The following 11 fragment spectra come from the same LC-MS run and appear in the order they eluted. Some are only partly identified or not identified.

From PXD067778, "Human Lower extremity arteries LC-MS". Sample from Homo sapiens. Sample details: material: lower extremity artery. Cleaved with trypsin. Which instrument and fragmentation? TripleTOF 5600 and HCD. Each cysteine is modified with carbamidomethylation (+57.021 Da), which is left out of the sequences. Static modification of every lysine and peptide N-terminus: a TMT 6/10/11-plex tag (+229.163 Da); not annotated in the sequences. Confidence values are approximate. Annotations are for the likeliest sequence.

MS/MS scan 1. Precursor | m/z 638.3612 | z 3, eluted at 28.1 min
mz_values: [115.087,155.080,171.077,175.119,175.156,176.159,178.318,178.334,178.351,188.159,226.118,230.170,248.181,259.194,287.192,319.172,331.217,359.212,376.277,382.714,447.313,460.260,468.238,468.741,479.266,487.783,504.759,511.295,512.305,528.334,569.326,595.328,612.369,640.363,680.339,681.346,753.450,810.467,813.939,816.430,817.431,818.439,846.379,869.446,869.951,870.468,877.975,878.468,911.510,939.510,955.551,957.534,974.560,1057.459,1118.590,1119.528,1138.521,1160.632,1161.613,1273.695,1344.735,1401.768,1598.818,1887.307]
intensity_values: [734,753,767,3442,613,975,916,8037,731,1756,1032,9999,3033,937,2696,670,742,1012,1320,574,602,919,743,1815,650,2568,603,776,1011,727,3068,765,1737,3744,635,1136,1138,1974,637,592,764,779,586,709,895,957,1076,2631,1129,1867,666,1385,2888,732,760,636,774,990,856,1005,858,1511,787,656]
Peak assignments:
m/z 175.119: y1
m/z 230.170: whole tag
m/z 259.194: a1
m/z 287.192: b1
m/z 319.172: y3
m/z 479.266: y7-NH3^2+
m/z 487.783: y7^2+
m/z 512.305: b3
m/z 528.334: P[+15.9949]GK internal
m/z 569.326: b4
m/z 612.369: a5
m/z 640.363: b5
m/z 753.450: b6
m/z 810.467: b7
m/z 813.939: y14^2+
m/z 911.510: a8
m/z 939.510: b8
m/z 957.534: y7-NH3
m/z 974.560: y7
m/z 1160.632: y9
m/z 1273.695: y10
m/z 1344.735: y11
m/z 1401.768: y12
Proposed peptide: GPQGALGEP[+15.9949]GKQGSR, moderate, 70%
Neutral mass: 1912.062 Da

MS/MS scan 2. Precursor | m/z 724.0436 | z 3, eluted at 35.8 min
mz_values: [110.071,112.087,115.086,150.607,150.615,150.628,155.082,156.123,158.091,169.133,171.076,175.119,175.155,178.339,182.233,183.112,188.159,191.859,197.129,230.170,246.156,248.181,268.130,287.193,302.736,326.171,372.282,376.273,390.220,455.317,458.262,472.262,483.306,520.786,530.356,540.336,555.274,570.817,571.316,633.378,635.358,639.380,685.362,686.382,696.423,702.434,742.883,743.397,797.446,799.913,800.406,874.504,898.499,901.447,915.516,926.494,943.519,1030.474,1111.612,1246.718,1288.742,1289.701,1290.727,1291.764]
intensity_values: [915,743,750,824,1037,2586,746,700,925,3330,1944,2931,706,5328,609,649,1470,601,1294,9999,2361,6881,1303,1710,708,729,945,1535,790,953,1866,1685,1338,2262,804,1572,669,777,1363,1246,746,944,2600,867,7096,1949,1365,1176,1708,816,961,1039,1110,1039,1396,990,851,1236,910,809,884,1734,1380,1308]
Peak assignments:
m/z 112.087: R-NH3 immonium
m/z 158.091: y1-NH3
m/z 175.119: y1
m/z 230.170: whole tag
m/z 246.156: y2
m/z 326.171: EPV internal
m/z 472.262: b7^2+
m/z 520.786: b8^2+
m/z 571.316: y5
m/z 639.380: b4-NH3
m/z 685.362: y6
m/z 742.883: b12^2+
m/z 797.446: b6-NH3
m/z 799.913: b13^2+
m/z 800.406: y7
m/z 901.447: y8
m/z 915.516: a7
m/z 926.494: b7-NH3
m/z 943.519: b7
m/z 1030.474: y9
Proposed peptide: NRVGTGEPVETDNPVEAR isolated at M+1, very strong, 99%
Formula: C87[13C]4H150N27[15N]O33 | Source protein: Titin (TTN, Q8WZ42) | Neutral mass: 2169.109 Da (M+1 peak)

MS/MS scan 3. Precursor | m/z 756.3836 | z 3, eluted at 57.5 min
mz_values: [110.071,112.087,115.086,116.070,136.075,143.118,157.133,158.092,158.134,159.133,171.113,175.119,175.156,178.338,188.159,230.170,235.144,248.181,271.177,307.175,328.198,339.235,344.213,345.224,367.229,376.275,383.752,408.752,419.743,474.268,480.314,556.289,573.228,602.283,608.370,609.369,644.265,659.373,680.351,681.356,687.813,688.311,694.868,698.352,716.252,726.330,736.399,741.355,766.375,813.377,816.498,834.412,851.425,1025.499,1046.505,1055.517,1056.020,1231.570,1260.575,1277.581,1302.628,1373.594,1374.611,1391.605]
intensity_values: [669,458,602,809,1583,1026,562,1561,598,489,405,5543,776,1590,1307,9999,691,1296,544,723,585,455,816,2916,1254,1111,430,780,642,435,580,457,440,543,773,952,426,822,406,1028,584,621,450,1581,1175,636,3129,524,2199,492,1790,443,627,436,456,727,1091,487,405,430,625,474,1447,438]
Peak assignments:
m/z 112.087: R-NH3 immonium
m/z 136.075: Y immonium
m/z 158.092: y1-NH3
m/z 175.119: y1
m/z 230.170: whole tag
m/z 271.177: y2-NH3
m/z 328.198: y3-NH3
m/z 344.213: b1
m/z 345.224: y3
m/z 408.752: b3^2+
m/z 474.268: y4
m/z 726.330: y12^2+
m/z 736.399: y6
m/z 766.375: b9^2+
m/z 816.498: b3
m/z 851.425: y7
Proposed peptide: NKDQGTYEDYVEGLR, carrying a sodium ion in place of a proton (+21.982 Da) at an undetermined site, strong, 90%
Source protein: Myosin light polypeptide 6 (MYL6, P60660) | Neutral mass: 2266.129 Da

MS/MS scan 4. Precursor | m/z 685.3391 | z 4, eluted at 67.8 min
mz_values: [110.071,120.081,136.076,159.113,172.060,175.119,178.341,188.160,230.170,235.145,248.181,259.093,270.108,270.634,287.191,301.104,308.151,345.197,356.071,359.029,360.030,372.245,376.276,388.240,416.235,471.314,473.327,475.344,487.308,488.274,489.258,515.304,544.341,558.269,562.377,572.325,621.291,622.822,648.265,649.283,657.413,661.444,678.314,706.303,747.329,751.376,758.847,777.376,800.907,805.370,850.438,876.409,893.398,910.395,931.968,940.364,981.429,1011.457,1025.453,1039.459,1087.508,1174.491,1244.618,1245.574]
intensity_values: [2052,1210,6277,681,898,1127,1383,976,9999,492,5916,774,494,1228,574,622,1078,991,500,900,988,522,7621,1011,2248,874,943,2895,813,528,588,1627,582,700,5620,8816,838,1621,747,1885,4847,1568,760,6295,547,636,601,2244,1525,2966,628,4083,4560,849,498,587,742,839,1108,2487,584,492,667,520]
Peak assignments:
m/z 136.076: Y immonium
m/z 230.170: whole tag
m/z 345.197: b1
m/z 376.276: y1
m/z 475.344: y2
m/z 562.377: y3
m/z 621.291: a4
m/z 622.822: y9^2+
m/z 649.283: b4
m/z 661.444: y4
m/z 706.303: b5
m/z 751.376: y11^2+
m/z 777.376: a6
m/z 800.907: y12^2+
m/z 805.370: b6
m/z 850.438: y13^2+
m/z 876.409: b7
m/z 931.968: y14^2+
Proposed peptide: DGSCGVAYVVQEPGDYEVSVK with a sodium ion in place of a proton (+21.982 Da); the site is not settled, strong, 90%
Source protein: Filamin-A (FLNA, P21333) | Neutral mass: 2737.327 Da

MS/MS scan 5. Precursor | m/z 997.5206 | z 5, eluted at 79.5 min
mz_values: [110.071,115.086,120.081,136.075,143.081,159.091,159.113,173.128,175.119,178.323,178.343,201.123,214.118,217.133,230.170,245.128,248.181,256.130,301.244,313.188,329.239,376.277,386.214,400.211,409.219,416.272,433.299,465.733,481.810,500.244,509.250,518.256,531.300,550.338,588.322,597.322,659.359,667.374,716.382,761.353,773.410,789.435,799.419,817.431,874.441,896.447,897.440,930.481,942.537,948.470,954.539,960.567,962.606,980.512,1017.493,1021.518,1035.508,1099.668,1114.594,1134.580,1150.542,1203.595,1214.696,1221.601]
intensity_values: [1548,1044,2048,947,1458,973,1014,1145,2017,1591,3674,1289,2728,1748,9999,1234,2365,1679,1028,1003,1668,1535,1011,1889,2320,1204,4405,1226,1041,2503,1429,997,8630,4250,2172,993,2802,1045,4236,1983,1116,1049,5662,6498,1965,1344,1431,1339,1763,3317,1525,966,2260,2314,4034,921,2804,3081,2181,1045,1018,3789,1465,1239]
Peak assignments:
m/z 110.071: H immonium
m/z 120.081: F immonium
m/z 173.128: SL-CO internal
m/z 201.123: SL internal
m/z 217.133: PF-CO internal
m/z 230.170: whole tag
m/z 245.128: PF internal
m/z 301.244: a1
m/z 329.239: b1
m/z 376.277: y1
m/z 416.272: b2
m/z 433.299: y2
m/z 481.810: y5^2+
m/z 531.300: b3
m/z 550.338: y6^2+
m/z 588.322: b4
m/z 659.359: b5
m/z 667.374: DHGK internal
m/z 716.382: b6
m/z 789.435: a7
m/z 799.419: b7-H2O
m/z 817.431: b7
m/z 948.470: b8
m/z 962.606: y5
m/z 1017.493: b9-H2O
m/z 1035.508: b9
m/z 1099.668: y6
m/z 1134.580: b10
m/z 1203.595: b11-H2O
m/z 1214.696: y7
m/z 1221.601: b11
Proposed peptide: VSN[+0.9840]GAGTMSVSLVADENPFAQGALKSEDCFILDHGKDGK isolated at M+1, strong, 90%
Formula: C205[13C]16H353N51[15N]4O70S2 | Source protein: Gelsolin (GSN, P06396) | Neutral mass: 4982.567 Da (M+1 peak)

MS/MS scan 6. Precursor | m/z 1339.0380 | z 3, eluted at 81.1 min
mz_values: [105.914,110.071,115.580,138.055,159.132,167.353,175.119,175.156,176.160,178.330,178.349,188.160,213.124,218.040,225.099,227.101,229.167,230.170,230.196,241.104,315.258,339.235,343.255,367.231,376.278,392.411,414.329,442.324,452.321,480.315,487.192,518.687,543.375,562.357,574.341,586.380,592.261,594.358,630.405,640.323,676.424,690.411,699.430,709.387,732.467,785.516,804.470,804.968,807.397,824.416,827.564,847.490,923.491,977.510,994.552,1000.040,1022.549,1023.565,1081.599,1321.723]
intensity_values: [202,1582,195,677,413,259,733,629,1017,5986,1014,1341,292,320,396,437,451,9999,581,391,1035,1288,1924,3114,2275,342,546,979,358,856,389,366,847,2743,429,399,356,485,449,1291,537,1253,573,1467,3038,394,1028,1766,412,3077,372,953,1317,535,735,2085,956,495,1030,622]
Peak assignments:
m/z 110.071: H immonium
m/z 225.099: HS internal
m/z 230.170: whole tag
m/z 339.235: a1
m/z 367.231: b1
m/z 376.278: y1
m/z 452.321: a2
m/z 480.315: b2
m/z 562.357: y2
m/z 586.380: KID internal
m/z 594.358: b3
m/z 690.411: b8^2+
m/z 709.387: b4
m/z 732.467: y4
m/z 804.470: b10^2+
m/z 804.968: b10^2+ isotope
m/z 807.397: b5-NH3
m/z 824.416: b5
m/z 847.490: y5
m/z 923.491: b6
m/z 994.552: y6
m/z 1000.040: b13^2+
m/z 1022.549: b7
m/z 1081.599: y7
Proposed peptide: HLNDDVVKIDFEDVIAEPEGTHSFDGIWK isolated at M+2, very strong, 99%
Formula: C174[13C]12H281N40[15N]3O55 | Source protein: Caveolin-1 (CAV1, Q03135) | Neutral mass: 4014.092 Da (M+2 peak)

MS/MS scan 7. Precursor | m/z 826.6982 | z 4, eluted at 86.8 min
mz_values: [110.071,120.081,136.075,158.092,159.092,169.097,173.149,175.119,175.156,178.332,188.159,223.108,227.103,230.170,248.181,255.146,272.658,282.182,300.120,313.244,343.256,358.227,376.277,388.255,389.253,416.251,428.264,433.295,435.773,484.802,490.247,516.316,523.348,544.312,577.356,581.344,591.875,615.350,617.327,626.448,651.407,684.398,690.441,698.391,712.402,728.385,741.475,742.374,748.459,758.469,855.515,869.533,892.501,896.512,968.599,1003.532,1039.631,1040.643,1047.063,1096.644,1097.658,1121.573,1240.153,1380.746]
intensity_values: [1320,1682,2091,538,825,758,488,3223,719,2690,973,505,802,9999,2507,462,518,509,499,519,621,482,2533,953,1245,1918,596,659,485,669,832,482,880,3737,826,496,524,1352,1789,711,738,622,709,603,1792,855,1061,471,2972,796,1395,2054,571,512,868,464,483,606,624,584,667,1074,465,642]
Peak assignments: nothing assigned
Proposed peptide: none found
Neutral mass: 3302.764 Da

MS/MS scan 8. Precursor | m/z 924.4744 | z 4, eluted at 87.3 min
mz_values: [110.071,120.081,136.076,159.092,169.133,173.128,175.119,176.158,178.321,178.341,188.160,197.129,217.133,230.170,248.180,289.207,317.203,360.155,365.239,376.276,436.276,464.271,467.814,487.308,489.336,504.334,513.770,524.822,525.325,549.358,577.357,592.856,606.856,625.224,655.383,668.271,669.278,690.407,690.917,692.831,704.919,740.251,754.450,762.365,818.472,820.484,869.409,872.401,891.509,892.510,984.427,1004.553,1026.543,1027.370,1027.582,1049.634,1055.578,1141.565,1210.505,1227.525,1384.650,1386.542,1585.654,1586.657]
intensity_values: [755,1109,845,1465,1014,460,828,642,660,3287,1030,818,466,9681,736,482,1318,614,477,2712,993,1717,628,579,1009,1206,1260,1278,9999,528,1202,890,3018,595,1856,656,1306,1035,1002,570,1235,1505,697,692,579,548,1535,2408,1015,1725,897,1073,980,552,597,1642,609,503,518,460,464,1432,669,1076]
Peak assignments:
m/z 120.081: F immonium
m/z 136.076: Y immonium
m/z 159.092: W immonium
m/z 169.133: PV-CO internal
m/z 197.129: PV internal
m/z 230.170: whole tag
m/z 289.207: a1
m/z 317.203: b1
m/z 360.155: DPF internal
m/z 376.276: y1
m/z 436.276: a2
m/z 464.271: b2
m/z 467.814: b4^2+
m/z 487.308: y2-NH3
m/z 504.334: y2
m/z 525.325: b5^2+
m/z 549.358: a3
m/z 577.357: b3
m/z 606.856: b6^2+
m/z 655.383: b7^2+
m/z 690.407: y3
m/z 692.831: y9^2+
m/z 704.919: b8^2+
m/z 740.251: PFDQDD[+21.9819] internal
m/z 754.450: b9^2+
m/z 818.472: y5
m/z 872.401: y12^2+
m/z 1004.553: y6
m/z 1049.634: b5
m/z 1141.565: y7
m/z 1384.650: y9
Proposed peptide: SFIKDYPVVSIEDPFDQDDWGAWQK with a sodium ion in place of a proton (+21.982 Da) (unlocalised), strong, 90%
Source protein: Alpha-enolase (ENO1, P06733) | Neutral mass: 3693.868 Da

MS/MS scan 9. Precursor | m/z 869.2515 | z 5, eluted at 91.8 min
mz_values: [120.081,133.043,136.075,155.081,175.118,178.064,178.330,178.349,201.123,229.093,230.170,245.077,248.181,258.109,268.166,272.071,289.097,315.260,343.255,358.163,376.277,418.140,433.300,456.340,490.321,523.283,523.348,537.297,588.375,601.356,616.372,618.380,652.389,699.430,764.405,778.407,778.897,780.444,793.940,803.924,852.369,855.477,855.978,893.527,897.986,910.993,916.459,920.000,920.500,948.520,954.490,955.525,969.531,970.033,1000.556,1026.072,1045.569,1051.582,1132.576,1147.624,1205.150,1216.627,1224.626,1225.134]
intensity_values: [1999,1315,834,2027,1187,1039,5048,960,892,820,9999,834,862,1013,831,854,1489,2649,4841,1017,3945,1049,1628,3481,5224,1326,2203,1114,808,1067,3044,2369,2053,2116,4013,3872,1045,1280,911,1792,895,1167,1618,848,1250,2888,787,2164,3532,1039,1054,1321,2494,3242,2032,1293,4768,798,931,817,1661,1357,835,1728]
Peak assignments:
m/z 120.081: F immonium
m/z 133.043: C(cam) immonium
m/z 155.081: PG internal
m/z 201.123: TV internal
m/z 230.170: whole tag
m/z 245.077: ED internal
m/z 258.109: QE internal
m/z 268.166: LPG internal
m/z 289.097: CQ internal
m/z 315.260: a1
m/z 343.255: b1
m/z 358.163: LED internal
m/z 376.277: y1
m/z 418.140: ECQ internal
m/z 433.300: y2
m/z 456.340: b2
m/z 490.321: y3
m/z 588.375: a3
m/z 601.356: y4-NH3
m/z 616.372: b3
m/z 618.380: y4
m/z 764.405: b12^2+
m/z 778.407: y5
m/z 803.924: b13-H2O^2+
m/z 910.993: b15-H2O^2+
m/z 920.000: b15^2+
m/z 920.500: b15^2+ isotope
m/z 948.520: y7
m/z 969.531: b16^2+
m/z 970.033: b16^2+ isotope
m/z 1026.072: b17^2+
m/z 1045.569: y8
Proposed peptide: ILCPGGEGFRPNPITVILEDIDECQELPGLCQGGK isolated at M+2, strong, 90%
Formula: C183[13C]8H309N47[15N]2O59S3 | Source protein: Fibrillin-1 (FBN1, P35555) | Neutral mass: 4341.221 Da (M+2 peak)

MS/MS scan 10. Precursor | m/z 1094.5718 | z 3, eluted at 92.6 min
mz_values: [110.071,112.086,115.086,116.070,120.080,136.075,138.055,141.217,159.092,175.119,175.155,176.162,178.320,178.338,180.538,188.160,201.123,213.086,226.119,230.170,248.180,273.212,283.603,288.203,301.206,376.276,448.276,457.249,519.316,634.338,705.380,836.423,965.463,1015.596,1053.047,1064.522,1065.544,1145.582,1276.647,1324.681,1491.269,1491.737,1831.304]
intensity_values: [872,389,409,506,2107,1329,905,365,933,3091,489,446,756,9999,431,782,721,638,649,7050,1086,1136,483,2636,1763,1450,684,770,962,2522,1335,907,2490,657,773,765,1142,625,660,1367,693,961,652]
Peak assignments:
m/z 112.086: R-NH3 immonium
m/z 120.080: F immonium
m/z 175.119: y1
m/z 201.123: IS internal
m/z 230.170: whole tag
m/z 273.212: a1
m/z 288.203: y2
m/z 301.206: b1
m/z 448.276: b2
m/z 519.316: b3
m/z 634.338: b4
m/z 705.380: b5
m/z 836.423: b6
m/z 965.463: b7
m/z 1015.596: y9
m/z 1053.047: y20^2+
m/z 1064.522: b8
m/z 1324.681: y25^2+
m/z 1491.269: y28^2+
Proposed peptide: AFADAMEVIPSTLAENAGLNPISTVTELR and a sodium ion in place of a proton (+21.982 Da), position not fixed by the fragments, weak, 40%
Neutral mass: 3280.694 Da

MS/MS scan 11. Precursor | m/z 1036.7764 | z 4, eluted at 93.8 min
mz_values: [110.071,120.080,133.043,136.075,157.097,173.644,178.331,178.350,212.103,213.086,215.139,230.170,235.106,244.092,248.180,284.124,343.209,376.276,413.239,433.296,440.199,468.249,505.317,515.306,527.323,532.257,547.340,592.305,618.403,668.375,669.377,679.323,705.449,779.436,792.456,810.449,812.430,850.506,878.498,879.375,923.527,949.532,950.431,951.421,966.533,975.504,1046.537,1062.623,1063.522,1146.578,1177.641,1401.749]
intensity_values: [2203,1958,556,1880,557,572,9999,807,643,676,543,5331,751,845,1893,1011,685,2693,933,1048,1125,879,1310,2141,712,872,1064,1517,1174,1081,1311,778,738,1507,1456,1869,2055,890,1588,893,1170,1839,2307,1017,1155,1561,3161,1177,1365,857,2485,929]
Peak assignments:
m/z 133.043: C(cam) immonium
m/z 230.170: whole tag
m/z 376.276: y1
m/z 433.296: y2
m/z 547.340: y3
m/z 679.323: b4
m/z 879.375: b6
m/z 950.431: b7
m/z 1063.522: b8
m/z 1177.641: y9
Proposed peptide: SAMCAEAIVAGLSVETLEGTTLEVGCSGDMLTINGK isolated at M+1, weak, 60%
Neutral mass: 4143.076 Da (M+1 peak)